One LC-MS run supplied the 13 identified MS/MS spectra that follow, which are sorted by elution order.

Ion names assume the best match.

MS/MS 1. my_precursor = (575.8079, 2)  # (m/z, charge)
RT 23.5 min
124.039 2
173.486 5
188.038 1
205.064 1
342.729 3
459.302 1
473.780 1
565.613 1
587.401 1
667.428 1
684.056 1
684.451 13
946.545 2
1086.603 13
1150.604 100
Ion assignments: 459.302 -> y(4); 587.401 -> y(5) +K; 684.451 -> y(6) +P; 342.729 -> y(6)++; 946.545 -> y(8) +FD; 473.780 -> y(8)++; 205.064 -> b(2) +GM[+15.9949]; 667.428 -> y(6)-NH3; 1150.604 -> precursor
Interpretation: GM[+15.9949]FDPKGRKV 90%

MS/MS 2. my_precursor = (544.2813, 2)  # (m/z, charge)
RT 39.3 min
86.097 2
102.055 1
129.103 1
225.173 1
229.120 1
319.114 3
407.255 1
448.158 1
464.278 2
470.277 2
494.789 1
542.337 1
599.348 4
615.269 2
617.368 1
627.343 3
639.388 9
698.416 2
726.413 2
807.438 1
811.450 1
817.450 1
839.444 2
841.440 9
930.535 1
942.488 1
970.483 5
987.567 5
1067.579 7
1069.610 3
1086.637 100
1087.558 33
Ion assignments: 407.255 -> b(3) +RIH; 464.278 -> b(4) +G; 627.343 -> b(5) +Y; 726.413 -> b(6) +V; 841.440 -> b(7) +D; 970.483 -> b(8) +E; 229.120 -> y(2)-H2O; 599.348 -> a(5); 698.416 -> a(6); 942.488 -> a(8); 1087.558 -> precursor; 86.097 -> L/I immonium; 102.055 -> E immonium
Interpretation: RIHGYVDEV 90%
Likely co-fragmented peptide: RLAETRELV (2+), giving 470.277 -> b(4); 617.368 -> y(5); 817.450 -> y(7); 930.535 -> y(8)

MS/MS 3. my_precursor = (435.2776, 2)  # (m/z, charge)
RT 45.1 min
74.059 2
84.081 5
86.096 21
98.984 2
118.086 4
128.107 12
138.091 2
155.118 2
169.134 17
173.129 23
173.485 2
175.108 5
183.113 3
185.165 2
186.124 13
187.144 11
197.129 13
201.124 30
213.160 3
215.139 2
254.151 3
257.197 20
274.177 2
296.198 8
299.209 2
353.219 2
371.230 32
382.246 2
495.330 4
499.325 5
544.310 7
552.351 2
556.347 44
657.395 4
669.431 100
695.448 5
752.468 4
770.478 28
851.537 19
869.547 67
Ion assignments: 118.086 -> y(1) +V; 175.108 -> y(2) +G; 274.177 -> y(3) +V; 556.347 -> y(6) +GKP; 669.431 -> y(7) +I; 770.478 -> y(8) +T; 201.124 -> b(2) +VT; 371.230 -> b(4) +IG; 499.325 -> b(5) +K; 695.448 -> b(7) +PV; 752.468 -> b(8) +G; 183.113 -> b(2)-H2O; 296.198 -> b(3)-H2O; 353.219 -> b(4)-H2O; 173.129 -> a(2); 869.547 -> precursor; 169.134 -> int. PV-CO; 186.124 -> int. GK; 187.144 -> int. TI-CO; 197.129 -> int. PV; 215.139 -> int. TI; 254.151 -> int. PVG; 299.209 -> int. IGK; 382.246 -> int. GKPV; 74.059 -> T immonium; 84.081 -> K-NH3 immonium; 86.096 -> L/I immonium
Interpretation: VTIGKPVGV 99%

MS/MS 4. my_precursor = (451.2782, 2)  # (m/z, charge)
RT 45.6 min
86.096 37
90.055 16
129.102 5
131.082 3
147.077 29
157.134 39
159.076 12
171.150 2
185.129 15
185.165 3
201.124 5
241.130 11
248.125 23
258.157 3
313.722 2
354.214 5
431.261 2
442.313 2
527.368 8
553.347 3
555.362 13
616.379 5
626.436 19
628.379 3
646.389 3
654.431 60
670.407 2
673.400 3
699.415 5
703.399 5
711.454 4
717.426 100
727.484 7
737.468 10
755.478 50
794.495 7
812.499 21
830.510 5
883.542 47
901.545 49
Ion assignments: 90.055 -> y(1) +A; 147.077 -> y(2) +G; 248.125 -> y(3) +T; 616.379 -> y(6) +RLV; 717.426 -> y(7) +T; 830.510 -> y(8) +I; 185.129 -> b(2) +AI; 555.362 -> b(5) +TRL; 654.431 -> b(6) +V; 755.478 -> b(7) +T; 812.499 -> b(8) +G; 699.415 -> y(7)-H2O; 737.468 -> b(7)-H2O; 794.495 -> b(8)-H2O; 157.134 -> a(2); 527.368 -> a(5); 626.436 -> a(6); 727.484 -> a(7); 901.545 -> precursor; 131.082 -> int. TG-CO; 159.076 -> int. TG; 201.124 -> int. VT; 258.157 -> int. TR; 86.096 -> L/I immonium
Interpretation: AITRLVTGA 99%

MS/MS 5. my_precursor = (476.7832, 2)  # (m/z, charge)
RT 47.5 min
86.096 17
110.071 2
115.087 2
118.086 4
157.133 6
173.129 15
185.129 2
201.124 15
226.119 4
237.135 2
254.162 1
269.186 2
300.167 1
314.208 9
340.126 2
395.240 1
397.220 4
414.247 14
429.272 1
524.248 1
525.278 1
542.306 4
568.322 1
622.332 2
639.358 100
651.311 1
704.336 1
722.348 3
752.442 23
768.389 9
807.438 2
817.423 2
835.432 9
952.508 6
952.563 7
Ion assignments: 414.247 -> y(4); 542.306 -> y(5) +Q; 639.358 -> y(6) +P; 752.442 -> y(7) +L; 201.124 -> b(2) +SL; 314.208 -> b(3) +L; 300.167 -> y(3)-NH3; 397.220 -> y(4)-NH3; 525.278 -> y(5)-NH3; 622.332 -> y(6)-NH3; 173.129 -> a(2); 952.563 -> precursor; 226.119 -> int. PQ; 254.162 -> int. PR; 86.096 -> L/I immonium
Interpretation: SLLPQPRAA 99%
Likely co-fragmented peptide: ALDSHPTIV (2+), giving 118.086 -> y(1); 185.129 -> b(2); 429.272 -> y(4); 524.248 -> b(5); 722.348 -> b(7); 768.389 -> y(7); 835.432 -> b(8)

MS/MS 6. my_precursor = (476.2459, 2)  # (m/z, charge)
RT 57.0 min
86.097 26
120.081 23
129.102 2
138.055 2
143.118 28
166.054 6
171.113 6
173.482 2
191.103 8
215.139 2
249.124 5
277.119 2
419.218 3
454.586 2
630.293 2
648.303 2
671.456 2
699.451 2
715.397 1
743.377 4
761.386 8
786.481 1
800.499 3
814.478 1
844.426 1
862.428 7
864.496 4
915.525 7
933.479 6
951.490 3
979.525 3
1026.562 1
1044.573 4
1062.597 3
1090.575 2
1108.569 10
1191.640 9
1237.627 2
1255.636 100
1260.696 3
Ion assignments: 191.103 -> y(2) +TA; 648.303 -> b(7); 761.386 -> b(8) +L; 862.428 -> b(9) +T; 715.397 -> y(8)-H2O; 630.293 -> b(7)-H2O; 743.377 -> b(8)-H2O; 844.426 -> b(9)-H2O; 86.097 -> L/I immonium
Interpretation: AM[+15.9949]SAGTLLTA 90%

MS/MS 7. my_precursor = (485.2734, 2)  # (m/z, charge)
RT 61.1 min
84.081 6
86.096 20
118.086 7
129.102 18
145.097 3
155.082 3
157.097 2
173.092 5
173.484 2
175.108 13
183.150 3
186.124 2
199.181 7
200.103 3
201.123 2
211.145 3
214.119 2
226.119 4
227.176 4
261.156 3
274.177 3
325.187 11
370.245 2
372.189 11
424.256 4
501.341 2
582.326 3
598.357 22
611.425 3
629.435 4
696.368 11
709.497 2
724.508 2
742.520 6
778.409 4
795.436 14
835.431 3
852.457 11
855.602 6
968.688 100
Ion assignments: 118.086 -> y(1) +V; 175.108 -> y(2) +G; 274.177 -> y(3) +V; 598.357 -> y(6) +PLN; 173.092 -> b(2) +AT; 372.189 -> b(4) +AQ; 582.326 -> b(6) +PL; 696.368 -> b(7) +N; 795.436 -> b(8) +V; 852.457 -> b(9) +G; 157.097 -> y(2)-H2O; 155.082 -> b(2)-H2O; 226.119 -> b(3)-H2O; 778.409 -> b(8)-NH3; 835.431 -> b(9)-NH3; 145.097 -> a(2); 183.150 -> int. PL-CO; 186.124 -> int. NV-CO; 200.103 -> int. AQ; 211.145 -> int. PL; 214.119 -> int. NV; 325.187 -> int. PLN; 424.256 -> int. PLNV; 86.096 -> L/I immonium
Interpretation: ATAQPLNVGV 99%
Likely co-fragmented peptide: ILIKGLAKL (2+), giving 227.176 -> b(2); 501.341 -> y(5); 629.435 -> y(6); 709.497 -> b(7); 742.520 -> y(7); 855.602 -> y(8)

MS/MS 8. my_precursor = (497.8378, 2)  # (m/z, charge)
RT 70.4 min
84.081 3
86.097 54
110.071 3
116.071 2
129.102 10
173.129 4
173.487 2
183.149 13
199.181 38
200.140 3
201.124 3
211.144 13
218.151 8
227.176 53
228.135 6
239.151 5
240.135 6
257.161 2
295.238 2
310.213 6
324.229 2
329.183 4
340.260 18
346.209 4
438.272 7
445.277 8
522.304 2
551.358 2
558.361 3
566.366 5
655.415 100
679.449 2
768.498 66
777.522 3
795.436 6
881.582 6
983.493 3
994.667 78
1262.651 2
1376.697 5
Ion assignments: 218.151 -> y(2) +KA; 346.209 -> y(3) +Q; 445.277 -> y(4) +V; 558.361 -> y(5) +I; 655.415 -> y(6) +P; 768.498 -> y(7) +L; 881.582 -> y(8) +L; 227.176 -> b(2) +IL; 340.260 -> b(3) +L; 777.522 -> b(7); 200.140 -> y(2)-H2O; 201.124 -> y(2)-NH3; 329.183 -> y(3)-NH3; 199.181 -> a(2); 994.667 -> precursor; 183.149 -> int. LP-CO; 211.144 -> int. LP; 228.135 -> int. VQ; 257.161 -> int. QK; 310.213 -> int. PIV; 324.229 -> int. LLP; 438.272 -> int. PIVQ; 566.366 -> int. PIVQK; 84.081 -> K-NH3 immonium; 86.097 -> L/I immonium
Interpretation: ILLPIVQKA 99%

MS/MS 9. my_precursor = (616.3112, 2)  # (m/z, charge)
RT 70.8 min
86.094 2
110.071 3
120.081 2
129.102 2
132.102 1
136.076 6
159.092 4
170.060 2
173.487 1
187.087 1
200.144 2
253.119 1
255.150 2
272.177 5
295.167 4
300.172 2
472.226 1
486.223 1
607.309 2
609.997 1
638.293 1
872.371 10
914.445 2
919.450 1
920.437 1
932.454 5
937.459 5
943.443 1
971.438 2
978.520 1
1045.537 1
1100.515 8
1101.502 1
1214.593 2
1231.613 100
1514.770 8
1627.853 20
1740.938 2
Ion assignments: 132.102 -> y(1) +L; 295.167 -> y(2) +Y; 932.454 -> y(8); 1045.537 -> y(9) +L; 300.172 -> b(2) +WL; 937.459 -> b(8); 1100.515 -> b(9) +Y; 914.445 -> y(8)-H2O; 919.450 -> b(8)-H2O; 920.437 -> b(8)-NH3; 272.177 -> a(2); 607.309 -> precursor-H2O++; 1231.613 -> precursor; 110.071 -> H immonium; 136.076 -> Y immonium; 159.092 -> W immonium
Interpretation: WLNEGHTVYL 90%

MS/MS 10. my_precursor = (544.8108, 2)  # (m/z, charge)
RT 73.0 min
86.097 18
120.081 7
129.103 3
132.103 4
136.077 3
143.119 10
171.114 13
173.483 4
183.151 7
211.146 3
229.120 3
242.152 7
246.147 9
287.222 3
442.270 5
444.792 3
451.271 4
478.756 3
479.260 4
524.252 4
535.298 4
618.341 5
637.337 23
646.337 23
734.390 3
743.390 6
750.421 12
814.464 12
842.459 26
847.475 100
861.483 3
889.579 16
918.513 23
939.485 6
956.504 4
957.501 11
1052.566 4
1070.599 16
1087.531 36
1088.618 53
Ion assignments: 132.103 -> y(1) +L; 451.271 -> y(3) +YR; 637.337 -> y(5) +GE; 750.421 -> y(6) +L; 847.475 -> y(7) +P; 918.513 -> y(8) +A; 171.114 -> b(2) +GL; 242.152 -> b(3) +A; 479.260 -> b(9)++; 143.119 -> a(2); 1088.618 -> precursor; 183.151 -> int. PL-CO; 211.146 -> int. PL; 86.097 -> L/I immonium; 136.077 -> Y immonium
Interpretation: GLAPLGEYRL 99%

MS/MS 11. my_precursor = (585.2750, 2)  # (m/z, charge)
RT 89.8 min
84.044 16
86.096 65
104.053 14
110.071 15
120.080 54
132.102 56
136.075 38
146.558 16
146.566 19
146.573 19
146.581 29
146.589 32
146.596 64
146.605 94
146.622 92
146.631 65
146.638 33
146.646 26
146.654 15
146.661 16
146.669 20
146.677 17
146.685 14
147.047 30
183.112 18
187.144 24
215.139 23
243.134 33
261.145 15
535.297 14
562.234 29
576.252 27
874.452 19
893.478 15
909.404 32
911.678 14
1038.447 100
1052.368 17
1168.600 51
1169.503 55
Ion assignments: 132.102 -> y(1) +L; 261.145 -> y(2) +E; 215.139 -> b(2) +TL; 909.404 -> b(8); 1038.447 -> b(9) +E; 243.134 -> y(2)-H2O; 187.144 -> a(2); 84.044 -> E-H2O immonium; 86.096 -> L/I immonium; 104.053 -> M immonium; 136.075 -> Y immonium
Interpretation: TLVEDYGMEL 90%

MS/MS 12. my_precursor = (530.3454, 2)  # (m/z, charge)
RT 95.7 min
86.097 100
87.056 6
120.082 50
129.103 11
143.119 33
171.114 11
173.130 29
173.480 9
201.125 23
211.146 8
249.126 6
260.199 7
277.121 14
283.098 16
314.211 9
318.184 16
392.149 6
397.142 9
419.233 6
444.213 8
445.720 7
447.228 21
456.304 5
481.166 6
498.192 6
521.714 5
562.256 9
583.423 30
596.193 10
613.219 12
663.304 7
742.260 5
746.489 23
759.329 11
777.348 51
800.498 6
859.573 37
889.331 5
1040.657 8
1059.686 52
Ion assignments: 260.199 -> y(2) +KL; 583.423 -> y(5) +PLI; 746.489 -> y(6) +Y; 859.573 -> y(7) +L; 201.125 -> b(2) +SL; 314.211 -> b(3) +L; 800.498 -> b(7); 173.130 -> a(2); 1059.686 -> precursor; 86.097 -> L/I immonium
Interpretation: SLLYPLIKL 99%

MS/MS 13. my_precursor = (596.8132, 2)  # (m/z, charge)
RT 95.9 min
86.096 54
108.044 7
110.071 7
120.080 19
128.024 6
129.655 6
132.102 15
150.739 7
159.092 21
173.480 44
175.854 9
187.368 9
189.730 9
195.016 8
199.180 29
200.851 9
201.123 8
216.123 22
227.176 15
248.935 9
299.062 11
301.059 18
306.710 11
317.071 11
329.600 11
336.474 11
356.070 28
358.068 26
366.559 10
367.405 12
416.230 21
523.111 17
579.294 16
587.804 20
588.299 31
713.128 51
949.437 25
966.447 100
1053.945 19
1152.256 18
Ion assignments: 132.102 -> y(1) +L; 416.230 -> y(3) +HF; 579.294 -> y(4) +Y; 966.447 -> y(7) +SNW; 227.176 -> b(2) +LL; 199.180 -> a(2); 587.804 -> precursor-H2O++; 588.299 -> precursor-NH3++; 201.123 -> int. LS; 86.096 -> L/I immonium; 110.071 -> H immonium; 120.080 -> F immonium; 159.092 -> W immonium
Interpretation: LLSNWYHFL 95%

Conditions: The sample is from Homo sapiens. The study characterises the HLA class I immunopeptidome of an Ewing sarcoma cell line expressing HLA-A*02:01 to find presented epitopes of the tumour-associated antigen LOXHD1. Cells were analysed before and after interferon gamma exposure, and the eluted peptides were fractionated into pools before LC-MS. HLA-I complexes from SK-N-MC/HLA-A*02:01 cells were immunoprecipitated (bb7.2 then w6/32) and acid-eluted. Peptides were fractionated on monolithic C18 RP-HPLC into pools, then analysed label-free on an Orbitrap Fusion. The sample: run type: fraction series; strain: SK-N-MC expressing HLA-A*02:01; material: cells; health: Ewing sarcoma; treatment: untreated; extract: HLA class I peptides (bb7.2 immunoprecipitation); fraction: 6. There was no protease digestion in this experiment. Mass spectrometer used: Orbitrap Fusion.